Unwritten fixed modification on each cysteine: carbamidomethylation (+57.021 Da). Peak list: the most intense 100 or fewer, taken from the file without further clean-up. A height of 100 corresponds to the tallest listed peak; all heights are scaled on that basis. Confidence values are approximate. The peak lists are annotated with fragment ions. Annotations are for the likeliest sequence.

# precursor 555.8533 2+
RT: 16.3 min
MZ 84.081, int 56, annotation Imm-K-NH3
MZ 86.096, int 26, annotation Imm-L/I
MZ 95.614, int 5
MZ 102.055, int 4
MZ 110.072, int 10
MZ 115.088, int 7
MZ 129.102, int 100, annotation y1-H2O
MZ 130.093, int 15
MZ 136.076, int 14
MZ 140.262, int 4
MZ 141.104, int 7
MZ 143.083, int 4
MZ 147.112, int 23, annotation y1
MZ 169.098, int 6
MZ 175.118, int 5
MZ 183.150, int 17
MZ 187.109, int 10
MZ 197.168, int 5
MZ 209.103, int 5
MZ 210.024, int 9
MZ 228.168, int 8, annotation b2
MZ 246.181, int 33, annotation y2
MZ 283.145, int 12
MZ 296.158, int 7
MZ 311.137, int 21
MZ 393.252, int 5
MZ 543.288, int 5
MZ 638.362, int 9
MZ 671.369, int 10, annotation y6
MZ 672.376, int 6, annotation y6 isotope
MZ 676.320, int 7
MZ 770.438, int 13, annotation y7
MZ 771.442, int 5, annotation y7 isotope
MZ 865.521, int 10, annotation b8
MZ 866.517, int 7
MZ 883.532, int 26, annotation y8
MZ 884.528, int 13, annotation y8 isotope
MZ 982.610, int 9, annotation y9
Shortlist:
  KVLVGRPDVK: 0.99
Calculated monoisotopic mass: 1109.6921 Da | Error: -0.0 ppm | Matched intensity: 62% | Bonds covered: 6 of 9 | Stretches of unproven order: G5-D8

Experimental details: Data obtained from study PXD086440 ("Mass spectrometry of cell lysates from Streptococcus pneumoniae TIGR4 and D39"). Species listed for the study: Streptococcus pneumoniae TIGR4 and Streptococcus pneumoniae D39. Conditions of this sample: strain: TIGR4; genotype: wild type; material: cell lysate; extract: size-exclusion fractions 4-5, >10 kDa, SDS-PAGE band. Proteins were digested with trypsin. Instrument = Q Exactive HF.